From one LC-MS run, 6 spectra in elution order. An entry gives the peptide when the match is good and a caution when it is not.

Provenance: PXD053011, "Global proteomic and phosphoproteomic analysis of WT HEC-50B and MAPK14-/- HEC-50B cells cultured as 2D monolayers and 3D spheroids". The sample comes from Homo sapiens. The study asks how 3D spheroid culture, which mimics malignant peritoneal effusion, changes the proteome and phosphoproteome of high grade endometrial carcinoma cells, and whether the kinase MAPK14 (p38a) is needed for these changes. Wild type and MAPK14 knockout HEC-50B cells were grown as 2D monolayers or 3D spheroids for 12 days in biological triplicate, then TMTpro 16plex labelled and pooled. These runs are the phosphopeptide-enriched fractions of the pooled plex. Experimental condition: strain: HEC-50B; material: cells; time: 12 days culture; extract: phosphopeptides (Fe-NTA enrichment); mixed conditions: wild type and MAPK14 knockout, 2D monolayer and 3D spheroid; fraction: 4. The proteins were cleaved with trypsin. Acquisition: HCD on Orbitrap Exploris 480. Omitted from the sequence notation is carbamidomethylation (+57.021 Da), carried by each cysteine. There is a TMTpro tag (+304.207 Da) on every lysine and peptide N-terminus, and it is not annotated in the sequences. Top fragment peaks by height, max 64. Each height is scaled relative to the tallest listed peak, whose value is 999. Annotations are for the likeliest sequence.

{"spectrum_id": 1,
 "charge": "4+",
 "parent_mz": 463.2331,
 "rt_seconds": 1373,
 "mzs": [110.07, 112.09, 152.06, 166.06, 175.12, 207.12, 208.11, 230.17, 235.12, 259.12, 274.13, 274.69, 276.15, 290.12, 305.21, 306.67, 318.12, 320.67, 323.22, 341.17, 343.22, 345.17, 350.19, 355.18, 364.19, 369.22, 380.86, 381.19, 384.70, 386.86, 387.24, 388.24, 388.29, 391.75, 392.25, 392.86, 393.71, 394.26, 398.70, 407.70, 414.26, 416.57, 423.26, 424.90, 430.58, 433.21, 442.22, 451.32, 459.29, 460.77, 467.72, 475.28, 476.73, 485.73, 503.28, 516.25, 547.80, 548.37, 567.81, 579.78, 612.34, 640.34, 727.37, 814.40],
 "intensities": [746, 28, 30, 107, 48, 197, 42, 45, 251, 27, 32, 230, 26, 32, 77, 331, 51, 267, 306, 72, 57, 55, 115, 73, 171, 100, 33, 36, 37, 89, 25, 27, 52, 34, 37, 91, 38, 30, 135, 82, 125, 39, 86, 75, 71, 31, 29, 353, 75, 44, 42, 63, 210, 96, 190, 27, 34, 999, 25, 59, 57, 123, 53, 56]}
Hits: unidentified

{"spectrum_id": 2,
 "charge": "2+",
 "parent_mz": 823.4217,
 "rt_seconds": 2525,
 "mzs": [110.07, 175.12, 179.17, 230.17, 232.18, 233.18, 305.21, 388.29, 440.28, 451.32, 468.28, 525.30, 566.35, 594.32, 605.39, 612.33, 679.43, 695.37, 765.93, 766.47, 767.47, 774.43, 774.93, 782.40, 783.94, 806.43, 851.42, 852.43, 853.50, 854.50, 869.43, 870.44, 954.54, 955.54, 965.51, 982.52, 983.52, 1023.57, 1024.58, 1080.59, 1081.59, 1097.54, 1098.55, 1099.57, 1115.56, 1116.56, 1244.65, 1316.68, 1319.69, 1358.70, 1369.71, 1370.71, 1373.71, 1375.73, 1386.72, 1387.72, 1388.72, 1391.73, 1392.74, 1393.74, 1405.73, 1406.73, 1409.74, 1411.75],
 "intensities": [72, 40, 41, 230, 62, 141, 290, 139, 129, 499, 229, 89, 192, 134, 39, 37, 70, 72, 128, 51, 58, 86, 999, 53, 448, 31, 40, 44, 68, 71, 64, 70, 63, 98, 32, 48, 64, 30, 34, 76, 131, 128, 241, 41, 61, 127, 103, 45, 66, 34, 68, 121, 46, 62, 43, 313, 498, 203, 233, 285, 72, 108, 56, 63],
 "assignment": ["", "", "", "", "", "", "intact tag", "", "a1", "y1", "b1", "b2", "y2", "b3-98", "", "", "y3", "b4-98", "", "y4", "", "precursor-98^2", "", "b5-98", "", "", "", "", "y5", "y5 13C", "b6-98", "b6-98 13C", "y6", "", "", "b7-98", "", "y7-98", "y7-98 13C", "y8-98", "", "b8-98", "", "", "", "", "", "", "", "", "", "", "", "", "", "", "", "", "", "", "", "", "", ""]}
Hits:
  YGS[+79.9663]TSSIDK	80%
  YGST[+79.9663]SSIDK	20%
These differ only in where the modification sits.

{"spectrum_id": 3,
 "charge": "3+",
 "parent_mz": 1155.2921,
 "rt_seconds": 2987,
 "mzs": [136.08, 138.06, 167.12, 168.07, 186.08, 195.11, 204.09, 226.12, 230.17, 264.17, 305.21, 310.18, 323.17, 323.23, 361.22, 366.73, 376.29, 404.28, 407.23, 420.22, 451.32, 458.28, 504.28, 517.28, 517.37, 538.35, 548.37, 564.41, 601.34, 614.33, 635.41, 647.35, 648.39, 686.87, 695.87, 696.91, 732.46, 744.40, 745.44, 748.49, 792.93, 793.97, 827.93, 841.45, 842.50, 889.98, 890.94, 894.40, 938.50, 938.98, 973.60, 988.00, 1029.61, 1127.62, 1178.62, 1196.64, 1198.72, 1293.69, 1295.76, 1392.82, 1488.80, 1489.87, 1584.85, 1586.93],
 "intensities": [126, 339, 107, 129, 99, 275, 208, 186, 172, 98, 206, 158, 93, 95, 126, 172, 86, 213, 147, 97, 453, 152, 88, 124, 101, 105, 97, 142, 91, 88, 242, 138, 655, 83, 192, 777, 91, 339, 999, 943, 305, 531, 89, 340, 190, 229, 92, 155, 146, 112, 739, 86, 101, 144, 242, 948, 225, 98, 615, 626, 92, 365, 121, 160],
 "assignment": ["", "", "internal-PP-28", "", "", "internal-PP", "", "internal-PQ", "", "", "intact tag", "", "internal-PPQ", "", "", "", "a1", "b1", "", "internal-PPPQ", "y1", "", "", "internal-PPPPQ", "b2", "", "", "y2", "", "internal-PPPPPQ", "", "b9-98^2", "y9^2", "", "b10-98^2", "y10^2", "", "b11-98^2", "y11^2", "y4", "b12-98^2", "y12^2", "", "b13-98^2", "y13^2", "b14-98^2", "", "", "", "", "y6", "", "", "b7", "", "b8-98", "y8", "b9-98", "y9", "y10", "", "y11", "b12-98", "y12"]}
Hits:
  VISHDRDS[+79.9663]PPPPPPPPPPPQPQPSLK picked at isotope +1	95%
PTMs: phosphorylation on S8
Explained intensity: 75%
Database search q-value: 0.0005

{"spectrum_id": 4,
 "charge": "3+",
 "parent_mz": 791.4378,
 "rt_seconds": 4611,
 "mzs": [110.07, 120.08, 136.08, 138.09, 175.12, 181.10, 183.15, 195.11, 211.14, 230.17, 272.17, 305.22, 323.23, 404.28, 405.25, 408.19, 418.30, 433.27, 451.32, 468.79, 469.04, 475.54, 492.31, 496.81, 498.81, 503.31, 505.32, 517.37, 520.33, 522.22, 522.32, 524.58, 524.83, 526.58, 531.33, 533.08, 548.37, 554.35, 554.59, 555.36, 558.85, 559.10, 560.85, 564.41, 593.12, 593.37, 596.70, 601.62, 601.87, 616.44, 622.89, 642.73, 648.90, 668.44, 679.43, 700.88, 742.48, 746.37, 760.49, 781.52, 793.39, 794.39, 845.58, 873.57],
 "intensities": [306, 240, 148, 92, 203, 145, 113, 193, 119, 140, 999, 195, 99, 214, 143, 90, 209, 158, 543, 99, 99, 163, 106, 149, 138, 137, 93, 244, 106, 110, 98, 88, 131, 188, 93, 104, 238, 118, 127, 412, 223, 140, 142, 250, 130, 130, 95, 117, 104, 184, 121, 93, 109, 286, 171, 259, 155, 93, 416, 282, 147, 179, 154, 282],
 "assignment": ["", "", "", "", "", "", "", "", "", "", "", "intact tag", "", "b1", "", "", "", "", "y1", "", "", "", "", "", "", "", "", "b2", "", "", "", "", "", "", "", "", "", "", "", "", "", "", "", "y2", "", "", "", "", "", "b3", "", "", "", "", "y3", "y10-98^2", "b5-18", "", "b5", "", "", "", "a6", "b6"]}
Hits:
  VLVSGLPPSGS[+79.9663]WQDLK picked at isotope +1	50%
  VLVSGLPPS[+79.9663]GSWQDLK picked at isotope +1	40%
These differ only in where the modification sits.

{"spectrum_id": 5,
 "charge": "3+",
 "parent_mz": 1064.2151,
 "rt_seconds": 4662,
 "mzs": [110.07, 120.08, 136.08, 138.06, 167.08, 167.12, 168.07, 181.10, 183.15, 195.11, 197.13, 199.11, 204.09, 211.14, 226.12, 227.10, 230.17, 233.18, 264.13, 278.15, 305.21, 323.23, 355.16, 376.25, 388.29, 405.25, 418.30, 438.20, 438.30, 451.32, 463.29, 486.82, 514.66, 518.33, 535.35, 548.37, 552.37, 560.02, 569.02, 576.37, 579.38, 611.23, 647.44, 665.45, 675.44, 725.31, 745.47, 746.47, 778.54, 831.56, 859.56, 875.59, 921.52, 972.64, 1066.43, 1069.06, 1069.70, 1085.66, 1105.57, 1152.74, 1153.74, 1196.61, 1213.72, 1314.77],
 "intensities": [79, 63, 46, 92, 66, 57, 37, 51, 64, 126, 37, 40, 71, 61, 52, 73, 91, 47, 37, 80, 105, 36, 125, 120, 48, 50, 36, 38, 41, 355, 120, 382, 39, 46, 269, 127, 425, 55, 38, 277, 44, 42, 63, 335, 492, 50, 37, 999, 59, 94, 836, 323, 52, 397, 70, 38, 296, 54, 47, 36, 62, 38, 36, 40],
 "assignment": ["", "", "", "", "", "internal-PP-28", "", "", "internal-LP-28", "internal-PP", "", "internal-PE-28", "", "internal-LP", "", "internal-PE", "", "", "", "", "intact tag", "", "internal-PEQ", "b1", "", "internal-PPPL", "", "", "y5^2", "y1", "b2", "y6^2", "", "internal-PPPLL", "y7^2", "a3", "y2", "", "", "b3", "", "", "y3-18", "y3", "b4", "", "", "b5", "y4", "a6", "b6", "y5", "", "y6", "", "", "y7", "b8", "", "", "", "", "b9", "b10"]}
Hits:
  ASLVALPEQTAS[+79.9663]EEET[+79.9663]PPPLLTK picked at isotope +1	85%
  ASLVALPEQT[+79.9663]ASEEET[+79.9663]PPPLLTK picked at isotope +1	10%
These differ only in where the modification sits.
PTMs: phosphorylation on S12 and phosphorylation on T16
Explained intensity: 81%
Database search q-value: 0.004

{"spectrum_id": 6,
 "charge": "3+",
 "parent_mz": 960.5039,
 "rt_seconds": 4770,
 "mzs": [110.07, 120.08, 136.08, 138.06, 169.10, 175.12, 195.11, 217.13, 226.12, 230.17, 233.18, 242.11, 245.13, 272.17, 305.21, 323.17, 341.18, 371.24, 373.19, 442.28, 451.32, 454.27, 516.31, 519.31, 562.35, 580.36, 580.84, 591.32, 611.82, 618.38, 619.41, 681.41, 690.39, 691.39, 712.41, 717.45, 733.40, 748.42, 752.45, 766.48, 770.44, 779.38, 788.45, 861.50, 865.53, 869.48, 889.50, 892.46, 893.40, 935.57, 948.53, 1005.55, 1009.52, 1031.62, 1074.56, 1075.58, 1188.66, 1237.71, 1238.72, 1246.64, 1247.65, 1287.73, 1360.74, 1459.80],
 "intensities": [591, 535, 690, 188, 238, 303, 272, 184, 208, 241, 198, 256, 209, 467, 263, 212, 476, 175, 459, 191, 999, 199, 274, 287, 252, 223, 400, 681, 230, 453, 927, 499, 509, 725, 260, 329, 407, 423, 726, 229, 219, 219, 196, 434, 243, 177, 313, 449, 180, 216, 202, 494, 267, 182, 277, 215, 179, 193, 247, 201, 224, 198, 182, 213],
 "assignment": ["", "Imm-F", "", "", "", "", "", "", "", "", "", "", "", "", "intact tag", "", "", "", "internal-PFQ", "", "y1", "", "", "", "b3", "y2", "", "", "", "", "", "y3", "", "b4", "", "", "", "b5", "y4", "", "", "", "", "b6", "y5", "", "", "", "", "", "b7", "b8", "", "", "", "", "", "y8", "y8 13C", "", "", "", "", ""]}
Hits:
  SVAEGLSGS[+79.9663]LVQ[+0.9840]EPFQLATEK	45%
  SVAEGLSGS[+79.9663]LVQEPFQLATEK picked at isotope +1	40%
A deamidated peptide is hard to tell from a heavier isotope of the unmodified one.